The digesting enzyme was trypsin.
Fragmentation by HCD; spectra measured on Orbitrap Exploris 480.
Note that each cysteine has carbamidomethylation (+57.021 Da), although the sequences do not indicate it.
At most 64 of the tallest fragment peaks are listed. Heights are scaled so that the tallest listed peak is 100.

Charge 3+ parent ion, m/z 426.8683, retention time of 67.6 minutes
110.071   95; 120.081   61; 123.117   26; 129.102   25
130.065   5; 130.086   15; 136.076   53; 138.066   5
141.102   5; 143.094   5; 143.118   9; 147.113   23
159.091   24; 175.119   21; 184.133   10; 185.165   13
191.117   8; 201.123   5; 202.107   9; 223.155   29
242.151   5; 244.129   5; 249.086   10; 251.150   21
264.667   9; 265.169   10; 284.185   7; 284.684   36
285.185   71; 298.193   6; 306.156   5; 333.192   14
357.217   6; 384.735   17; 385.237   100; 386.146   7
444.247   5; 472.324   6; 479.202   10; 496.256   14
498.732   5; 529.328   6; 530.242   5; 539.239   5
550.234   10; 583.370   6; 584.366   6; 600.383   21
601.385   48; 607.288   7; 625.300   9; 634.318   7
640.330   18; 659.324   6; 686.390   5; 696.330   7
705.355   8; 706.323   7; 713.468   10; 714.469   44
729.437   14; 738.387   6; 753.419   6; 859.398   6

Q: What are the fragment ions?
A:
110.071 → immonium H
129.102 → y1-18
130.086 → y1-17
136.076 → immonium Y
147.113 → y1
159.091 → immonium W
306.156 → internal PAH
333.192 → y2
496.256 → y3
498.732 → y7^2+
607.288 → y4-18
625.300 → y4
696.330 → y5
859.398 → y6

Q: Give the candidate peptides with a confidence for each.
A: NPAHYAEYWK, 99%

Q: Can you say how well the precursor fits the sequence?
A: The calculated m/z is 426.8683, so the error is +0.1 ppm.

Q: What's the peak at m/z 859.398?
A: Peak at m/z 859.398, assigned y6: the last 6 residues (YAEYWK), charge 1+.

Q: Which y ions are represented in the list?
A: y1, y2, y3, y4, y5, y6 and y7.